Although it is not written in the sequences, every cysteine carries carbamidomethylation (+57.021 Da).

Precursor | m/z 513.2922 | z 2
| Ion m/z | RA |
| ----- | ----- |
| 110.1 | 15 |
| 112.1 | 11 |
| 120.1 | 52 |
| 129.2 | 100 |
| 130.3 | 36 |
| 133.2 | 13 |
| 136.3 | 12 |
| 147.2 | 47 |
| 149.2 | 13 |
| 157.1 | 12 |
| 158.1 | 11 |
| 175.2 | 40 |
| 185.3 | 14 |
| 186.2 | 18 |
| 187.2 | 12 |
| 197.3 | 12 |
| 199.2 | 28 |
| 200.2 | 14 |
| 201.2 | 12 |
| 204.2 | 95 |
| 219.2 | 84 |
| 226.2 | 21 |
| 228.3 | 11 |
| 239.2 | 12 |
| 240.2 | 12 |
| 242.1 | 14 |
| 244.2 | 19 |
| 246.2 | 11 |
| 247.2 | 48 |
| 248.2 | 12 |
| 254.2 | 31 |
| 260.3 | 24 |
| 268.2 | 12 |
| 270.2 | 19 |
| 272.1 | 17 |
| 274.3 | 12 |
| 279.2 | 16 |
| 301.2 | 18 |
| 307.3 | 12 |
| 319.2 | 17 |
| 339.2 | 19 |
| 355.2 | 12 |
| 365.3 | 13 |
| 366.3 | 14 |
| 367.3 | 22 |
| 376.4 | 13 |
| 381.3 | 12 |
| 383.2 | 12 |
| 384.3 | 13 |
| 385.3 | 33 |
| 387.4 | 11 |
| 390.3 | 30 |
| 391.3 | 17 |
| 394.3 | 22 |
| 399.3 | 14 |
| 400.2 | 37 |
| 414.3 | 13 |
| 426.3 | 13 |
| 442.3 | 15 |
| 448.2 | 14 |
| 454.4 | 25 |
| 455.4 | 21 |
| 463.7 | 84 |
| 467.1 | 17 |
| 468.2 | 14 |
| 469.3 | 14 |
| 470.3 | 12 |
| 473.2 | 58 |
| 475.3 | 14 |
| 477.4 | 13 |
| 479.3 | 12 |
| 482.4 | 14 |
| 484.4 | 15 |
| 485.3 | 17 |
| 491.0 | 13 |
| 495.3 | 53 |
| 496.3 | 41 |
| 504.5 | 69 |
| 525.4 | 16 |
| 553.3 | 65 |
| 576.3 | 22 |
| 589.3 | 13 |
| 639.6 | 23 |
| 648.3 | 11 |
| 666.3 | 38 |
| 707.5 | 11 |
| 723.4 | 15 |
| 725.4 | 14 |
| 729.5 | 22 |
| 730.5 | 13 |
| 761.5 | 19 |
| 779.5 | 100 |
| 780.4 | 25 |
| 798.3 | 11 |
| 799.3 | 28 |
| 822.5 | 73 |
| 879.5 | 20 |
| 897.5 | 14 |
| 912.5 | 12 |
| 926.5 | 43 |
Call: [+42.0106]-YPGLHLVGK
Confidence in the match: 90%
Molecular formula: C49H76N12O12; Monoisotopic mass: 1024.5706 Da; Precursor mass error: -0.7 ppm; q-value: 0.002; Neutral mass: 1024.570 Da
Fragment assignments: y(1)-H2O = 129.2, y(2) = 204.2, b(7) = 822.5, precursor-H2O++ = 504.5, y(5) = 553.3, b(4) = 473.2, y(1) = 147.2, y(6) = 666.3, b(8) = 879.5, b(6) or y(7) = 723.4, H immonium = 110.1, y(4)-NH3 = 399.3

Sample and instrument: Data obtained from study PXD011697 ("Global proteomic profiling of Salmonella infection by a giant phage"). The sample was taken from Salmonella phage SPN3US. Experimental condition: material: cells; medium: M9CA medium with glucose. Proteolysis was carried out with trypsin. Acquisition instrument: Orbitrap Fusion Lumos. MS2 resolution: low (0.5 m/z tolerance).